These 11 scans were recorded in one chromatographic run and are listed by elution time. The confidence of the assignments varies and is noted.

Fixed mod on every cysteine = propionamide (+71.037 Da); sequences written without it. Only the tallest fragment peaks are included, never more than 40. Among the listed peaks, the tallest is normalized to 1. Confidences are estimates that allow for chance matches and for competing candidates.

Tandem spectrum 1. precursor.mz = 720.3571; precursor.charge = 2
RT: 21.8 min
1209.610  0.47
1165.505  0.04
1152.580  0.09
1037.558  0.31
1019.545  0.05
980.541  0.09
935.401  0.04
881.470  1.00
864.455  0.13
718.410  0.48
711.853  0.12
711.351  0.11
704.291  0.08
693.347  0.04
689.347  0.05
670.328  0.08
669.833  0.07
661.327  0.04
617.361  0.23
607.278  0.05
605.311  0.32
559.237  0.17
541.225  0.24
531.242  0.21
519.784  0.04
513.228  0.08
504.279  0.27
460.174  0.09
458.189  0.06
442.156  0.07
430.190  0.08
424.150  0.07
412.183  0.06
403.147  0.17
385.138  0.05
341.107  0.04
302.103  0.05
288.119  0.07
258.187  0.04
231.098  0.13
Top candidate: TEGDGVYTLNDKK, probability 99%
Molecular formula: C61H98N16O24
Monoisotopic mass: 1438.6940 Da
Stretches of unproven order: N10-D11
Marked peaks: b2+ 231.098, b3+ 288.119, b4-H2O+ 385.138, b4+ 403.147, b5-H2O+ 442.156, b5+ 460.174, y4+ 504.279, a6+ 531.242, b6-H2O+ 541.225, b6+ 559.237, y11++ 605.311, y5+ 617.361, y12-NH3++ 661.327, y12++ 669.833, y12++ M+1 670.328, b7-H2O+ 704.291, parent-H2O++ 711.351, parent-H2O++ M+1 711.853, y6+ 718.410, y7-NH3+ 864.455, y7+ 881.470, y8+ 980.541, y9-H2O+ 1019.545, y9+ 1037.558, y10+ 1152.580, b11+ 1165.505, y11+ 1209.610

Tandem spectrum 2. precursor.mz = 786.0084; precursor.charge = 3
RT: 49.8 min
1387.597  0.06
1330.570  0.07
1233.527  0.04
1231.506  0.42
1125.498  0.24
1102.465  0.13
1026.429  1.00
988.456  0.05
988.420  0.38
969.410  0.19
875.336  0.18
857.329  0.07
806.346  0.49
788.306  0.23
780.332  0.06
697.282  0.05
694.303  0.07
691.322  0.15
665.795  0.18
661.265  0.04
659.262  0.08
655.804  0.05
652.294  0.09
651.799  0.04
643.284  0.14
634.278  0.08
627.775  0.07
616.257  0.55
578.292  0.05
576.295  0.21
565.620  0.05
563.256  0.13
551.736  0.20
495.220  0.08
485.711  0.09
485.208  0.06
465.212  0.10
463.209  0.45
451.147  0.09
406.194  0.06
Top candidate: REDEEESLNEVGYDDIGGCR, probability 99%
Molecular formula: C94H146N28O41S
Monoisotopic mass: 2354.9921 Da
Stretches of unproven order: R1-E5, G17-R20
Marked peaks: internal GYDD 451.147, y4+ 463.209, y8++ 485.208, b8-H2O++ 485.711, b9++ 551.736, y10++ 563.256, y5+ 576.295, b10++ 616.257, y11++ 627.775, b5+ 659.262, b11++ 665.795, y6+ 691.322, b12++ 694.303, parent-NH3+++ 780.332, b6+ 788.306, y7+ 806.346, b7-H2O+ 857.329, b7+ 875.336, y8+ 969.410, b8+ 988.420, y9+ 1026.429, b9+ 1102.465, y10+ 1125.498, b10+ 1231.506, b11+ 1330.570, b12+ 1387.597

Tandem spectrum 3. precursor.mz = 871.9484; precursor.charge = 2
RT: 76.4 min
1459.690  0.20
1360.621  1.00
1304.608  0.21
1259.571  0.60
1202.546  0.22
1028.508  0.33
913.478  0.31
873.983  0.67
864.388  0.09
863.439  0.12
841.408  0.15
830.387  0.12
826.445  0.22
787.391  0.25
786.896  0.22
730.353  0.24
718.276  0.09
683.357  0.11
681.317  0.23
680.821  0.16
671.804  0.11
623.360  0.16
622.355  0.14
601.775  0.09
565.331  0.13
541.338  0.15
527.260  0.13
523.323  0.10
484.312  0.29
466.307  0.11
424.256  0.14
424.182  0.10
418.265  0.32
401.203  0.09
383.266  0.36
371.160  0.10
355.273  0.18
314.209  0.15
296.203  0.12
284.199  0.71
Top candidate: AVLVTGCDSGFGFSLAK, probability 99%
Molecular formula: C78H123N19O24S
Monoisotopic mass: 1741.8709 Da
Stretches of unproven order: A1-V2, G10-F11, S14-K17
Marked peaks: b3+ 284.199, y3-NH3+ 314.209, a4+ 355.273, b4+ 383.266, y4+ 418.265, b5-H2O+ 466.307, b5+ 484.312, b6-H2O+ 523.323, b6+ 541.338, y5+ 565.331, y11++ 601.775, y6+ 622.355, y13-H2O++ 671.804, y13++ 680.821, y13++ M+1 681.317, y14++ 730.353, y15++ 786.896, y15++ M+1 787.391, y8+ 826.445, parent-NH3++ 863.439, y9+ 913.478, y10+ 1028.508, y11+ 1202.546, y12+ 1259.571, y13+ 1360.621, y14+ 1459.690

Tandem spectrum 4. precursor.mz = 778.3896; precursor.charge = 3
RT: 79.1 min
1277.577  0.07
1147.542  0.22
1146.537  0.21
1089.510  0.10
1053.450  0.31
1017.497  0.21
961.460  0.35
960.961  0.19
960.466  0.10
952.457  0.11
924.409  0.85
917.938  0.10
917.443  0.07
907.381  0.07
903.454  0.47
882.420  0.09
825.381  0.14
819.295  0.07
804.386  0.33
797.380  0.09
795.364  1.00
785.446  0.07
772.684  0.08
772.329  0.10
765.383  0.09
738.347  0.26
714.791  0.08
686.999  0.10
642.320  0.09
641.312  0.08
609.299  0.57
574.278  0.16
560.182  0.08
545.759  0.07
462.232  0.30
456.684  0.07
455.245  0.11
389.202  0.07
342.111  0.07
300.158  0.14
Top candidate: DALLSALSIQNYHLECNETK, probability 60%
Marked peaks: b3+ 300.158, y13++ 825.381, y15++ 917.443, y15++ M+1 917.938, y16-NH3++ 952.457, y16++ 960.961, y16++ M+1 961.460, y17++ 1017.497
Likely co-fragmented peptide: AFVHWYVGEGMEEGEFSEAR/3 at m/z 777.34, with y4+ 462.232, y5+ 609.299, y7+ 795.364, b6+ 804.386, b7+ 903.454, y8+ 924.409, b8+ 960.466, y9+ 1053.450, b9+ 1089.510, b10+ 1146.537, b11+ 1277.577

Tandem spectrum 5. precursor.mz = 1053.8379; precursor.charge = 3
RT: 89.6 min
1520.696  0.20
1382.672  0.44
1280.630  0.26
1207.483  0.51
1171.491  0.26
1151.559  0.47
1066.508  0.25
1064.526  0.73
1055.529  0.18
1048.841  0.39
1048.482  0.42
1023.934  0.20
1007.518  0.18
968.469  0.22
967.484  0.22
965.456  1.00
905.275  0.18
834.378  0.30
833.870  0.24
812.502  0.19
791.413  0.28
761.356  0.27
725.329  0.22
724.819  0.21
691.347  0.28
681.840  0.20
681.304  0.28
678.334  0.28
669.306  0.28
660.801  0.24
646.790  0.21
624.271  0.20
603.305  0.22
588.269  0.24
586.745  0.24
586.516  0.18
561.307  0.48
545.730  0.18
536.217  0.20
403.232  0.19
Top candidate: GQFHEYQESTIGAAFLTQSVCLDDTTVK, probability 90%
Molecular formula: C138H211N35O48S
Monoisotopic mass: 3158.4866 Da
Stretches of unproven order: G1-T10, G12-A13, A14-F15, L16-Q18, D23-K28
Marked peaks: internal AAFL 403.232, b11++ 660.801, y6+ 678.334, y12-H2O++ 681.840, b13++ 724.819, y7+ 791.413, b15++ 833.870, b15++ M+1 834.378, y8+ 965.456, b19++ 1048.482, y9+ 1064.526, y10+ 1151.559, b10+ 1207.483

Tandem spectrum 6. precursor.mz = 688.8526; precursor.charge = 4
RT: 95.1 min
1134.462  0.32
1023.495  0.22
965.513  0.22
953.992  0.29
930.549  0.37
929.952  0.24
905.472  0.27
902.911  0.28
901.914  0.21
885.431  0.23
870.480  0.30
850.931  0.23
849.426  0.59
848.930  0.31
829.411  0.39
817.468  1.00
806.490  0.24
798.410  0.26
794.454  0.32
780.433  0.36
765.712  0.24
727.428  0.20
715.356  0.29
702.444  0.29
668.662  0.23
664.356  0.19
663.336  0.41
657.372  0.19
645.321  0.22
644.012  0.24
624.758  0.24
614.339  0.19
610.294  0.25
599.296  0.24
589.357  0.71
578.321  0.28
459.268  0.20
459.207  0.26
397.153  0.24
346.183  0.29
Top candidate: VVM(+15.99)ITGDNPLTACHVAQELHFIEK, probability 90%
Molecular formula: C121H194N32O37S2
Monoisotopic mass: 2751.3724 Da
Stretches of unproven order: V1-M3, T5-N8, A12-K24
Marked peaks: b3+ 346.183, b4+ 459.268, y13++ 798.410, y14++ 848.930, y14++ M+1 849.426, y15++ 905.472, y16++ 953.992
Likely co-fragmented peptide: IPHFGYCDEIDLTELVK/3 at m/z 688.34, with y5+ 589.357, y6+ 702.444, b6+ 715.356, y7+ 817.468

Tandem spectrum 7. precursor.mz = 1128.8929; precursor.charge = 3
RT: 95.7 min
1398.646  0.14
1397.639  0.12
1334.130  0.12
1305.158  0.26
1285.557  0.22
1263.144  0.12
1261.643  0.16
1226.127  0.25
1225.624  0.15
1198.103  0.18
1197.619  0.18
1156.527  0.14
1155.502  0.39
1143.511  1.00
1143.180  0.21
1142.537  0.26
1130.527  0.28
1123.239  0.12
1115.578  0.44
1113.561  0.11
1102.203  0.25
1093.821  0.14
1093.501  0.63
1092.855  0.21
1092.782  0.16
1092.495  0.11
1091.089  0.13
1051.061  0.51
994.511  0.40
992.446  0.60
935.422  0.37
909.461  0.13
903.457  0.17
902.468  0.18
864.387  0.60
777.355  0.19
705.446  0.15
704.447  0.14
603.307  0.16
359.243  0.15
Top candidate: VLGAHILGPGAGEM(+15.99)VNEAALALEYGASCEDIAR, probability 90%
Molecular formula: C145H234N40O49S2
Monoisotopic mass: 3383.6490 Da
Stretches of unproven order: V1-L7, G8-A19, L20-A21, E29-D30, I31-R33
Marked peaks: y3+ 359.243, y5+ 603.307, b7+ 704.447, y6+ 777.355, y7+ 864.387, b19++ 902.468, y8+ 935.422, y9+ 992.446, b21++ 994.511, b22++ 1051.061, b23++ 1115.578, y10+ 1155.502, b25++ 1225.624, b25++ M+1 1226.127, y12+ 1397.639, y12+ M+1 1398.646

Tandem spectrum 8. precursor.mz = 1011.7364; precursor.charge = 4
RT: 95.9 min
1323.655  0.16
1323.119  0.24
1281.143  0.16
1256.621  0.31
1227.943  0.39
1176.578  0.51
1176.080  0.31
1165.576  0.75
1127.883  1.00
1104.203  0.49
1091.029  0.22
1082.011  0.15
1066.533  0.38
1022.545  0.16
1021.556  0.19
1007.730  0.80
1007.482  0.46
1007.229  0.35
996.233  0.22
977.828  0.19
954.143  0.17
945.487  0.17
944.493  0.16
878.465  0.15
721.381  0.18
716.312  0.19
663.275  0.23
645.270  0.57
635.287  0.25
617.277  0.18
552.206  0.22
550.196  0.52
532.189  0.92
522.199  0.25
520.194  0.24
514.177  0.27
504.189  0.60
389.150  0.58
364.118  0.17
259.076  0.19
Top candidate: EM(+15.99)SWIADTYASTIGHYDINAHACVTGKPISQGGIHGR, probability 60%
Marked peaks: b2-H2O+ 259.076, b3+ 364.118, a4+ 522.199, b4-H2O+ 532.189, b4+ 550.196, a5+ 635.287, b5-H2O+ 645.270, b5+ 663.275, b6-H2O+ 716.312, y27+++ 954.143, y28+++ 977.828, parent-H2O++++ 1007.229, parent-NH3++++ 1007.482, parent-NH3++++ M+1 1007.730, y10+ 1021.556, y31+++ 1104.203, y32+++ 1127.883, y33+++ 1165.576, y35+++ 1256.621

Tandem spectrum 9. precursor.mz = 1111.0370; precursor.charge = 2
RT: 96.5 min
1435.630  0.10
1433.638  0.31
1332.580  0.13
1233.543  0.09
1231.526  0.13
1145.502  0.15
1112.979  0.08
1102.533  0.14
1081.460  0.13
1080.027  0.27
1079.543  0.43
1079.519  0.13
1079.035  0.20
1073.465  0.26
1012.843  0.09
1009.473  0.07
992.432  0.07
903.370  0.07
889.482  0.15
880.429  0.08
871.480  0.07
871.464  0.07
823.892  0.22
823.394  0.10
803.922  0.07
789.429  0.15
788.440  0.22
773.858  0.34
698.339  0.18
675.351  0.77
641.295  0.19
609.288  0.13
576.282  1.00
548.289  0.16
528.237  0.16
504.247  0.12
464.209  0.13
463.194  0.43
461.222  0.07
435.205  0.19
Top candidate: (-17.03)-QFGFIVLTTSAGIM(+15.99)DHEEAR, probability 99%
Molecular formula: C98H149N25O32S
Monoisotopic mass: 2220.0521 Da
Stretches of unproven order: Q1-F4, S10-A11, G12-I13, M14-D15, E17-R20
Marked peaks: a4+ 435.205, b4+ 463.194, y4+ 504.247, a5+ 548.289, b5+ 576.282, y5+ 641.295, b6+ 675.351, y14++ 773.858, b7+ 788.440, y15++ 823.394, b8-H2O+ 871.464, b8+ 889.482, y7+ 903.370, y9-CH4SO+ 1009.473, y9+ 1073.465, parent-CH4SO++ 1079.035, parent-CH4SO++ M+1 1079.543, parent-NH3++ 1102.533, y11+ 1231.526, y12+ 1332.580, y13+ 1433.638

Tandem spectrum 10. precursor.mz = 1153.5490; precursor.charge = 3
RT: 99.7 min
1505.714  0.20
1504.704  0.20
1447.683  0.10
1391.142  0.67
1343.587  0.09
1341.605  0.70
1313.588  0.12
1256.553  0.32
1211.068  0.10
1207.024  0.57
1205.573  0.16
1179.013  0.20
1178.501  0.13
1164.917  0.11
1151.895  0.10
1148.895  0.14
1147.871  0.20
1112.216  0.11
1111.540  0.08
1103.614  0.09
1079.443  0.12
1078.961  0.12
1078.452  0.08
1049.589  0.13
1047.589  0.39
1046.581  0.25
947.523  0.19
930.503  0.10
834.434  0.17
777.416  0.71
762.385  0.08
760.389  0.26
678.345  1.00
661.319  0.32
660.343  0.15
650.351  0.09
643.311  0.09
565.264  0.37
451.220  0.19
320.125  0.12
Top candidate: SSYLNIVGLVGSIDNDFCGTDM(+15.99)TIGTDSALHR, probability 90%
Molecular formula: C146H232N40O53S2
Monoisotopic mass: 3457.6130 Da
Stretches of unproven order: S1-L4, S12-I13, D14-R32
Marked peaks: b3-H2O+ 320.125, b4+ 451.220, b5+ 565.264, a6+ 650.351, b6-H2O+ 660.343, b6-NH3+ 661.319, b6+ 678.345, b7-NH3+ 760.389, b7+ 777.416, b8+ 834.434, b9-NH3+ 930.503, b9+ 947.523, b10+ 1046.581, y19++ 1078.452, y19++ M+1 1078.961, b11+ 1103.614, parent-NH3+++ 1147.871, y21++ 1178.501, y21++ M+1 1179.013, y22++ 1207.024, y23++ 1256.553, y25++ 1341.605, y26++ 1391.142, y27++ 1447.683, y28++ 1504.704

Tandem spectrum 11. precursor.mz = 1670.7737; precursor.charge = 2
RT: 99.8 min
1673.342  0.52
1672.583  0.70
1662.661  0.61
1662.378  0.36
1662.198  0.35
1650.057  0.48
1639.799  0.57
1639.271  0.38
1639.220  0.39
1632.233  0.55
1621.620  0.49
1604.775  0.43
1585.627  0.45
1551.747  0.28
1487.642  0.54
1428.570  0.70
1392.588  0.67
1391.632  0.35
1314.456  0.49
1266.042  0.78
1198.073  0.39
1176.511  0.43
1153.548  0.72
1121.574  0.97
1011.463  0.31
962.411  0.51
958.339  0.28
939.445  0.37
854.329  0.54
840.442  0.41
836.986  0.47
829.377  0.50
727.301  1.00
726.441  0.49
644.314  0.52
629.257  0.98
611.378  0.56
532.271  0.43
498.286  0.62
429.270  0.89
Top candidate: VDIVAINDPFIDLNYM(+15.99)VYM(+15.99)FQYDSTHGK, probability 60%
Marked peaks: b5+ 498.286, b6+ 611.378, b8+ 840.442, y11+ 1392.588

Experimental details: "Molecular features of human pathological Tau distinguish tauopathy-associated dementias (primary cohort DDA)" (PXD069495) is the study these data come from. This sample is of Homo sapiens origin. Pathological Tau was isolated from post-mortem brains of people with different tauopathies (Alzheimer disease, familial AD, chronic traumatic encephalopathy, corticobasal degeneration, Pick's disease, progressive supranuclear palsy, dementia with Lewy bodies) and healthy controls to map disease-specific post-translational modifications. This subset holds data-dependent acquisition runs of sarkosyl-insoluble Tau fractions from Alzheimer disease and chronic traumatic encephalopathy cases. Sample details: material: cerebral cortex; clinical group: chronic traumatic encephalopathy; extract: sarkosyl-insoluble fraction. Enzyme used for proteolysis: trypsin. The data come from timsTOF Pro.